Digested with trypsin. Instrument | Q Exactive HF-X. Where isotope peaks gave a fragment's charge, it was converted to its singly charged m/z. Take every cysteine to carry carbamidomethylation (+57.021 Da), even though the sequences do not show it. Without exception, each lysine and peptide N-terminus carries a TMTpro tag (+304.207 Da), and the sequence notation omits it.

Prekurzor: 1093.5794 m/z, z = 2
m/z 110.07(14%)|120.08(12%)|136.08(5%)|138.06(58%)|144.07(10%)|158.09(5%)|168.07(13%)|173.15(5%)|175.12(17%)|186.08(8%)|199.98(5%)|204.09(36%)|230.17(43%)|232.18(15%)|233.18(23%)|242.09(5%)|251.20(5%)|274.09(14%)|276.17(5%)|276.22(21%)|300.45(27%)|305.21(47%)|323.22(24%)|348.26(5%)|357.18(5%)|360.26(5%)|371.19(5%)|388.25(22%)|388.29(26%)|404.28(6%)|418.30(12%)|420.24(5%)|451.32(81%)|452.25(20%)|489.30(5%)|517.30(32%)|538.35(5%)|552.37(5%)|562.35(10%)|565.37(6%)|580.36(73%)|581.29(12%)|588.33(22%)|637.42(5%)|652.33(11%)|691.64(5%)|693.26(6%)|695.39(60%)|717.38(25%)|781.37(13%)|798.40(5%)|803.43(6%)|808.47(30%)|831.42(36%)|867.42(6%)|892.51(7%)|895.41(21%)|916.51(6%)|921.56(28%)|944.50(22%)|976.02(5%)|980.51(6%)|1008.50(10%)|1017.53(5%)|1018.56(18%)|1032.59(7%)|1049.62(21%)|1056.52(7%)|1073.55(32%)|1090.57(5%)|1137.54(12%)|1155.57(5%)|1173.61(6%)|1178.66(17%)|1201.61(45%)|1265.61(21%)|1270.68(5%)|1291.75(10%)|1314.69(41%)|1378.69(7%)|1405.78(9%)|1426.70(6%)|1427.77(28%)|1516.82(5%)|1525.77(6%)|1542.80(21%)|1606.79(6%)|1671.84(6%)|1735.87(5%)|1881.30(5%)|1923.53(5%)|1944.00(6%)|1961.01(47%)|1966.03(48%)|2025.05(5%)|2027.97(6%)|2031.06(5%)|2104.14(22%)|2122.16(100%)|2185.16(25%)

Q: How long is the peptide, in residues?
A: Length: 13 residues.

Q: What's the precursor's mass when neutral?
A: Multiplying (m/z − 1.00728) by 2 gives a neutral mass of 2185.144 Da.

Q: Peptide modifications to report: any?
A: Yes, this peptide carries oxidation on M1 and deamidation on Q12.

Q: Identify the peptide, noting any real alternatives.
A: M(ox)EAENLEQLIDQ(deam)K
Certainty: 0.99

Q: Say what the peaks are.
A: 451.32 = y1, 580.36 = y2, 695.39 = y3, 808.47 = y4, 921.56 = y5, 1049.62 = y6, 1178.66 = y7, 1291.75 = y8, 1405.78 = y9, 452.25 = b1, 581.29 = b2, 652.33 = b3, 781.37 = b4, 895.41 = b5, 1008.50 = b6, 1137.54 = b7, 1265.61 = b8, 1378.69 = b9, 1606.79 = b11, 562.35 = y2-H2O, 1032.59 = y6-NH3, 1516.82 = y10-H2O, 517.30 = b2-CH4SO, 588.33 = b3-CH4SO, 717.38 = b4-CH4SO, 831.42 = b5-CH4SO, 944.50 = b6-CH4SO, 1073.55 = b7-CH4SO, 1201.61 = b8-CH4SO, 1314.69 = b9-CH4SO, 1427.77 = b10-CH4SO, 1542.80 = b11-CH4SO, 1671.84 = b12-CH4SO, 867.42 = a5, 980.51 = a6, 357.18 = internal ENL, 371.19 = internal LEQ, 305.21 = intact tag

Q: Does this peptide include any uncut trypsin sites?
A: No missed sites.

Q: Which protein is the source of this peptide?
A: Laminin subunit gamma-1 (LAMC1, P11047), residues 1291 to 1303.

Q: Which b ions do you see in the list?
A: b1, b2, b3, b4, b5, b6, b7, b8, b9 and b11.